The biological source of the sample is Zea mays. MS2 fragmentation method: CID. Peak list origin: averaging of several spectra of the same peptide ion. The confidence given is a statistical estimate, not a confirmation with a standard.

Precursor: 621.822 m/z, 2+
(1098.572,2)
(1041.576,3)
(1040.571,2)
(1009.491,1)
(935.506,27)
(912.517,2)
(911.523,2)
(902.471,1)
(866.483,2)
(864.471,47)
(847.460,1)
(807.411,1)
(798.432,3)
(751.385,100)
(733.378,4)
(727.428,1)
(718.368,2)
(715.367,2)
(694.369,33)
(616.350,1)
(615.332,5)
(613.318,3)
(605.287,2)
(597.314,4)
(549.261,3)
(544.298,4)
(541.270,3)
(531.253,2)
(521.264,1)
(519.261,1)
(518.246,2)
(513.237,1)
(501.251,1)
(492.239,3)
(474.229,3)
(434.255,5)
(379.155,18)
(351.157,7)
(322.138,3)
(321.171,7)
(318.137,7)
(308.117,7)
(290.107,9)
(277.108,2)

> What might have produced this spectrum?
GSYALGPYLSSK
Probability: 99%

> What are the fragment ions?
290.107 b3-H2O+
308.117 b3+
318.137 internal-GPY
321.171 y3+
322.138 internal-SYA
351.157 a4+
379.155 b4+
434.255 y4+
474.229 b5-H2O+
492.239 b5+
521.264 a6+
531.253 b6-H2O+
541.270 y10-NH3++
549.261 b6+
597.314 y5+
694.369 y6+
733.378 y7-H2O+
751.385 y7+
847.460 y8-NH3+
864.471 y8+
935.506 y9+
1009.491 b10+
1098.572 y10+

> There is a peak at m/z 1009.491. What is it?
m/z 1009.491 is identified as b10+, representing the first 10 residues (GSYALGPYLS), charge 1+.

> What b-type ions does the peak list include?
b3, b4, b5, b6 and b10.

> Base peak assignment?
The ion y7+ gives the peak at m/z 751.385; it corresponds to the last 7 residues (GPYLSSK), charge 1+.

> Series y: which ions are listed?
y3, y4, y5, y6, y7, y8, y9 and y10.